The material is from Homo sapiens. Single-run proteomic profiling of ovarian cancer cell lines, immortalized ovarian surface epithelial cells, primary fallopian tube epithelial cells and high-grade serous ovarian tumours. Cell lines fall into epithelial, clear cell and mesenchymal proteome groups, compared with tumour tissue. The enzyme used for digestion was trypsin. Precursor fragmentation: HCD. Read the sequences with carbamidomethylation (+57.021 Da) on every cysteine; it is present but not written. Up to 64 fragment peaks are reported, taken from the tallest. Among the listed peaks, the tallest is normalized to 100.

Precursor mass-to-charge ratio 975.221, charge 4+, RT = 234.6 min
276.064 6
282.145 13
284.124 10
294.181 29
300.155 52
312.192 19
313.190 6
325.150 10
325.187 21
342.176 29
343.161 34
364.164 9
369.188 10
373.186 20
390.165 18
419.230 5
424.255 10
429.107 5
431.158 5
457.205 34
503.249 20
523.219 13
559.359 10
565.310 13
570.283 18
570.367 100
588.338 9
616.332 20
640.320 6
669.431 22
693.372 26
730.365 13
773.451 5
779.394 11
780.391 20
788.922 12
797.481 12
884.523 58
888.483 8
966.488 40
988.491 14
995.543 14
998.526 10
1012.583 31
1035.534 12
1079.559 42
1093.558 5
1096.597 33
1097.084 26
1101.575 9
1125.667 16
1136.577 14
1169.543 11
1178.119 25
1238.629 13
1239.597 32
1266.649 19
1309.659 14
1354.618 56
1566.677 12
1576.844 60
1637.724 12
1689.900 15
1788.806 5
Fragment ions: [(276.064, "internal CD"), (284.124, "internal PDA"), (294.181, "internal TPL-H2O"), (312.192, "internal TPL"), (325.187, "internal PVQ"), (369.188, "b3-NH3"), (424.255, "internal VPNI"), (565.310, "b5-NH3"), (570.367, "y5"), (669.431, "y6"), (693.372, "b6-NH3"), (884.523, "y8"), (966.488, "b8-NH3"), (1012.583, "y9"), (1079.559, "b9-NH3"), (1096.597, "b9"), (1125.667, "y10"), (1239.597, "b10-NH3"), (1354.618, "b11-NH3")]
Best match: QTRPVQSWLCDPDAMEQGETPLTMLQSQVPNIVK as its M+1 isotope (prob. 25%); alternatively QTRPVQSWLCDPDAMEQ(deam)GETPLTMLQSQVPNIVK (prob. 20%); alternatively Q(deam)TRPVQSWLCDPDAMEQGETPLTMLQSQVPNIVK (prob. 15%)